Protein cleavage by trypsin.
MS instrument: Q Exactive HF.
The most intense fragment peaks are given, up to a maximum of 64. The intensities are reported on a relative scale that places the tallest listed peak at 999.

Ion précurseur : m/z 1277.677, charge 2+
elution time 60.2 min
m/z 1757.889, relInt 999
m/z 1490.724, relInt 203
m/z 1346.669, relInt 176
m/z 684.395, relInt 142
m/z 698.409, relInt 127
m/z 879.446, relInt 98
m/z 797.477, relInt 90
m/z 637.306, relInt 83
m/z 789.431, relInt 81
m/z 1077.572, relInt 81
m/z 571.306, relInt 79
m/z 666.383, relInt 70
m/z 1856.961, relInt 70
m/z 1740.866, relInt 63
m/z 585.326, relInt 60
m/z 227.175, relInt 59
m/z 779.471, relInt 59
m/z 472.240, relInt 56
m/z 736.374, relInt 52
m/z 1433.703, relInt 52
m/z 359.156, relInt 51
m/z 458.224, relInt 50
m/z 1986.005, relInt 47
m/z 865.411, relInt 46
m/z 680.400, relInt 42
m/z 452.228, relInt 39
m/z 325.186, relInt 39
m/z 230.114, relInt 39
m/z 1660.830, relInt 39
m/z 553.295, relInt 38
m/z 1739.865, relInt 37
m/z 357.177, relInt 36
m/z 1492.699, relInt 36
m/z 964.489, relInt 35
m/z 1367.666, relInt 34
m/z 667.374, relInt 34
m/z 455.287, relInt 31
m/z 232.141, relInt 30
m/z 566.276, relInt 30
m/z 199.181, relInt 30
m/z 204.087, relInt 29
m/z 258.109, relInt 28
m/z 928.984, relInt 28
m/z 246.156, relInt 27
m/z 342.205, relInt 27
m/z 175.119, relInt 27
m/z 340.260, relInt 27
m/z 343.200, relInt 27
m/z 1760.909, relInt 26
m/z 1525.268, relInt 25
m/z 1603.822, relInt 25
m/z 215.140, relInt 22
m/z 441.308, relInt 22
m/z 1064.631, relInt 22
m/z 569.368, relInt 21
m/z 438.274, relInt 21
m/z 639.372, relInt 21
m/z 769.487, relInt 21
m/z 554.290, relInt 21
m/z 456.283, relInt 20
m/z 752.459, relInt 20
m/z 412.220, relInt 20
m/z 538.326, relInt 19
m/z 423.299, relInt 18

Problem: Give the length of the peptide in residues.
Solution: Length: 25 residues.

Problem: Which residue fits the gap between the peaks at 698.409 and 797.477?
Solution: The observed gap, 99.068, agrees with the residue mass of valine (V), 99.068.

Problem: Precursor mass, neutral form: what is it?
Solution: The calculation (m/z − 1.00728) × 2 returns 2553.339 Da.

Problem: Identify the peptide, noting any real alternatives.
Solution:
* LILTQEVPGLGSPGDIVEVANGYGR (confident)

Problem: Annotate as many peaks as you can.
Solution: y1 175.119 | y2 232.141 | y4 452.228 | y5 566.276 | y6 637.306 | y7 736.374 | y8 865.411 | y9 964.489 | y10 1077.572 | y13 1346.669 | y14 1433.703 | y15 1490.724 | y16 1603.822 | y17 1660.830 | y18 1757.889 | y18²⁺ 879.446 | y19 1856.961 | y19²⁺ 928.984 | y20 1986.005 | b2 227.175 | b3 340.260 | b4 441.308 | b5 569.368 | b6 698.409 | b7 797.477 | b10 1064.631 | y18-H2O 1739.865 | y18-NH3 1740.866 | b4-H2O 423.299 | b6-H2O 680.400 | b7-H2O 779.471 | a2 199.181 | a7 769.487 | int LT 215.140 | int TQ 230.114 | int QE 258.109 | int PGLG 325.186 | int IVE 342.205 | int LTQ 343.200 | int QEV 357.177 | int TQE 359.156 | int PGLGS 412.220 | int ILTQ 456.283 | int TQEV 458.224 | int LTQE 472.240

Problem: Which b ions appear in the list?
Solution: b2, b3, b4, b5, b6, b7 and b10.

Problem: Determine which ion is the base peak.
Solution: For m/z 1757.889, the assignment is y18: the last 18 residues (PGLGSPGDIVEVANGYGR), charge 1+.

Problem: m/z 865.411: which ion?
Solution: At m/z 865.411: y8, corresponding to the last 8 residues (EVANGYGR), charge 1+.

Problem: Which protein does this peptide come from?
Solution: Large ribosomal subunit protein bL9 (rplI, Q0RAR7), residues 3 to 27.